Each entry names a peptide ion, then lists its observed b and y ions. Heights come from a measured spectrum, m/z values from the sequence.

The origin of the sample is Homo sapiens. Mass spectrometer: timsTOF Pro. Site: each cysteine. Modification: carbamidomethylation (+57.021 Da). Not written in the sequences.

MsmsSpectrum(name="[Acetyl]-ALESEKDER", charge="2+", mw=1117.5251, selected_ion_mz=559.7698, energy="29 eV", Mz=[304.162,419.188,443.214,547.283,572.256,676.326,763.358,892.401], abundance=[37,57,42,75,100,66,50,23], ann=["y2","y3","b4","y4","b5","y5","y6","y7"])

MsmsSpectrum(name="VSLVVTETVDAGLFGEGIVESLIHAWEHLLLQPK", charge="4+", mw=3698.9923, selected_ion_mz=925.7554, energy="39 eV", Mz=[300.192,399.260,498.329,582.332,599.376,686.380,711.476,728.419,829.467,907.502,928.535,957.036,1042.089,1043.562,1106.610,1135.121,1208.655], abundance=[44,43,30,32,68,57,16,25,43,100,20,33,45,6,32,50,35], ann=["b3","b4","b5","y9^2","b6","y11^2","y6","b7","b8","y15^2","b9","y16^2","y18^2","b10","y19^2","y20^2","y21^2"])

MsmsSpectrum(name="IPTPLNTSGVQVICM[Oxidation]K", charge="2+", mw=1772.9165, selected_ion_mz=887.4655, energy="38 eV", Mz=[294.148,312.192,454.179,522.329,567.263,666.331,794.390,824.451,893.458,950.480,980.541,1108.600,1138.559,1207.668], abundance=[77,100,85,67,45,50,63,48,47,55,69,40,41,29], ann=["y2","b3","y3","b5","y4","y5","y6","b8","y7","y8","b10","b11","y10","b12"])

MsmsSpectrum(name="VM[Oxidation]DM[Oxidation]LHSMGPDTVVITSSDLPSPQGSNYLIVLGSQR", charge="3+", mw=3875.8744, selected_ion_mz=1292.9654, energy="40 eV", Mz=[447.231,560.315,659.383,858.457,885.552,1081.494], abundance=[67,53,63,46,57,100], ann=["y4","y5","y6","y16^2","y8","b20^2"])

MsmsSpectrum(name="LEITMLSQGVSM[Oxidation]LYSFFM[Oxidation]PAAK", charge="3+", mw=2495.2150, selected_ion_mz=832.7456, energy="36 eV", Mz=[386.240,588.306,701.390,827.412,914.444,1072.571,1419.722], abundance=[63,69,100,42,85,39,62], ann=["y4","b5","b6","y7","y8","b10","b13"])

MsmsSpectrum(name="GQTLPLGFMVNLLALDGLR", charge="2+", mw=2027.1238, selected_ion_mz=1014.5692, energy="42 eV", Mz=[287.135,345.224,400.219,610.356,644.373,667.377,814.446,984.584,1044.555,1158.598,1214.693], abundance=[100,48,54,46,36,32,22,24,28,40,15], ann=["b3","y3","b4","b6","y6","b7","b8","y9","b10","b11","y11"])

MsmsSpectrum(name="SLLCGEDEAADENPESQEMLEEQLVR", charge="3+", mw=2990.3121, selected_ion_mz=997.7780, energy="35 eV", Mz=[274.187,314.207,387.271,474.238,515.330,637.824,644.373,660.302,681.340,773.415,775.329,794.388,886.499,904.372,975.409,1008.963,1017.540,1044.481,1046.446,1146.582,1166.516,1290.515,1339.563,1404.558], abundance=[64,61,51,60,71,12,18,100,82,82,35,95,31,27,54,21,17,75,64,6,66,51,52,58], ann=["y2","b3","y3","b4","y4","y10^2","y5","b6","y11^2","y6","b7","y13^2","y7","b8","b9","y17^2","y8","y18^2","b10","y9","y20^2","b12","y23^2","b13"])

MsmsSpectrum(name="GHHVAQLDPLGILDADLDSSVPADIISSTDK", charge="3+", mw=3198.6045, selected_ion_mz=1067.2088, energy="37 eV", Mz=[262.140,363.187,431.215,523.772,534.783,537.251,573.306,619.836,650.336,676.378,733.891,743.395,763.420,826.923,831.907,858.422,883.465,940.979,984.495,1028.011,1046.536,1068.558,1077.545,1125.580,1145.605,1232.637,1238.664,1275.645,1537.812], abundance=[42,69,48,48,47,30,54,35,58,28,61,35,28,44,49,50,18,36,23,33,100,41,46,28,36,20,26,5,4], ann=["y2","y3","b4","y10^2","b10^2","y5","y11^2","b12^2","y6","b13^2","b14^2","b7","y7","b16^2","y16^2","b8","b17^2","b18^2","b19^2","b20^2","y10","b10","b21^2","b11","y11","y12","b12","b25^2","b15"])

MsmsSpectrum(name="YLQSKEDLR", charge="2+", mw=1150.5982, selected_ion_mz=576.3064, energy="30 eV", Mz=[288.203,403.230,532.273,620.340,660.367,864.410], abundance=[100,94,71,37,36,55], ann=["y2","y3","y4","b5","y5","b7"])